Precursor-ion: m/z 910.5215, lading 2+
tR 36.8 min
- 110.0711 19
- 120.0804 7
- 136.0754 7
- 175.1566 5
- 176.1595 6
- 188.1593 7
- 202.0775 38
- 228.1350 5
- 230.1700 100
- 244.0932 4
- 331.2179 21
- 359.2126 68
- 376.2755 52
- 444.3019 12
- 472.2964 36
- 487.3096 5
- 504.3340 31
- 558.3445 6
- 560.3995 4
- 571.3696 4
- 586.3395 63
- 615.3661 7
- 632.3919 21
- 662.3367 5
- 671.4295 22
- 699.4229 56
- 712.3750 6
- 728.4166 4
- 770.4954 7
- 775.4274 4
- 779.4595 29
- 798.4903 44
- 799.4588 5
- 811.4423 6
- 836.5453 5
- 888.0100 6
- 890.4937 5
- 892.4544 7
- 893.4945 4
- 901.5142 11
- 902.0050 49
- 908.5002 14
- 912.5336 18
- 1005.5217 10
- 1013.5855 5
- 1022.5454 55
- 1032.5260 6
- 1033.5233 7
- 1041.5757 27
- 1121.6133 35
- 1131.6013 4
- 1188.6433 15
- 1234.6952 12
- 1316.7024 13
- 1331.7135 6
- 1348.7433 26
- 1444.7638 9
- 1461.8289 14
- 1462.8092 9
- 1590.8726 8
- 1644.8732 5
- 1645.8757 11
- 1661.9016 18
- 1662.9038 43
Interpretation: (tmt)-EINLVNEFQQK(tmt)
Estimated probability: 0.99
Modified residues: a TMT 6/10/11-plex tag on the N-terminus and a TMT 6/10/11-plex tag on K11
Precursor mass error: +2.1 ppm
Explained intensity: 78%
Protein match: beta-N-acetylhexosaminidase (EU348_19835, A0A411DSG0)
Order taken from the database: none
Peak annotations:
230.1700 → whole tag
359.2126 → b1
586.3395 → b3
699.4229 → b4
1022.5454 → y6
376.2755 → y1
902.0050 → prec-NH3 2+
798.4903 → b5
472.2964 → b2
1121.6133 → y7
504.3340 → y2
779.4595 → y4
1041.5757 → b7
1348.7433 → y9
671.4295 → a4
632.3919 → y3
331.2179 → a1
912.5336 → b6
1188.6433 → b8
1461.8289 → y10
908.5002 → y5
1316.7024 → b9
444.3019 → a2
1234.6952 → y8
901.5142 → prec-H2O 2+
1005.5217 → y6-NH3
1444.7638 → b10
120.0804 → immonium F
770.4954 → a5
615.3661 → y3-NH3
558.3445 → a3
1331.7135 → y9-NH3
1013.5855 → a7
228.1350 → int(IN)
487.3096 → y2-NH3
890.4937 → y5-H2O
244.0932 → int(NE)

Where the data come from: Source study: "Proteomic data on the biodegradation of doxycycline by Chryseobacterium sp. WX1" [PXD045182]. The sample material stems from Chryseobacterium sp. P567. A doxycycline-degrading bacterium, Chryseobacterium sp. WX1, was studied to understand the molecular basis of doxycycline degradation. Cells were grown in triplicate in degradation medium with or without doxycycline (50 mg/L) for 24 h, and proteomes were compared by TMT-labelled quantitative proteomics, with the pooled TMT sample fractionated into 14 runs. Cells lysed in 8 M urea/1% SDS with sonication, BCA quantified, reduced, alkylated, digested; peptides TMT-labelled, pooled, fractionated by high-pH C18 UPLC; fractions analysed on Orbitrap Exploris 480. The digesting enzyme was trypsin. Instrument: Orbitrap Exploris 480 (fragmentation by HCD).